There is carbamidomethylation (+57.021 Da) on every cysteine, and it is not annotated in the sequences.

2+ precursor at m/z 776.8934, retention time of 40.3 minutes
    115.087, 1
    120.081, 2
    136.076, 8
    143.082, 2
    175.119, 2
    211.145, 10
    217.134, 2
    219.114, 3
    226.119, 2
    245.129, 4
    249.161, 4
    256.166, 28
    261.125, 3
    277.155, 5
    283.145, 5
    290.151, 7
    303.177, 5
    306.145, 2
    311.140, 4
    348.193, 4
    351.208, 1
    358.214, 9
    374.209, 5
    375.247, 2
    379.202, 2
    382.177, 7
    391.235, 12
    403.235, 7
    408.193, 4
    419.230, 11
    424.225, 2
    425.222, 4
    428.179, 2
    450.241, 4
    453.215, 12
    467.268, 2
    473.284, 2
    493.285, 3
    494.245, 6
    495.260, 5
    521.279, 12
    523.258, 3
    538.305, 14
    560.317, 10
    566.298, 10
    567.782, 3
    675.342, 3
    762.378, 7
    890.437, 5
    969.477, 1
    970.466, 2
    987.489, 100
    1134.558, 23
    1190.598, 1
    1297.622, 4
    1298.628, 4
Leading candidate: AALYFPQSDSGLGAR
Assignment confidence: very strong, 99%
Calculated monoisotopic mass: 1551.7682 Da
Precursor error: +2.6 ppm
Interpreted peaks:
m/z 175.119: y1 +R
m/z 303.177: y3 +GA
m/z 473.284: y5 +GL
m/z 560.317: y6 +S
m/z 675.342: y7 +D
m/z 762.378: y8 +S
m/z 890.437: y9 +Q
m/z 987.489: y10 +P
m/z 494.245: y10 2+
m/z 1134.558: y11 +F
m/z 567.782: y11 2+
m/z 1297.622: y12 +Y
m/z 143.082: b2 +AA
m/z 256.166: b3 +L
m/z 419.230: b4 +Y
m/z 566.298: b5 +F
m/z 969.477: y10-H2O
m/z 970.466: y10-NH3
m/z 115.087: a2
m/z 391.235: a4
m/z 538.305: a5
m/z 217.134: int(FP-CO)
m/z 226.119: int(PQ)
m/z 245.129: int(FP)
m/z 249.161: int(LY-CO)
m/z 277.155: int(LY)
m/z 283.145: int(YF-CO)
m/z 311.140: int(YF)
m/z 348.193: int(ALY)
m/z 408.193: int(YFP)
m/z 424.225: int(LYF)
m/z 428.179: int(PQSD)
m/z 495.260: int(ALYF)
m/z 521.279: int(LYFP)
m/z 120.081: Imm-F
m/z 136.076: Imm-Y
m/z 1298.628: y12 isotope

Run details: Sample from Homo sapiens. MS2 fragmentation method: HCD.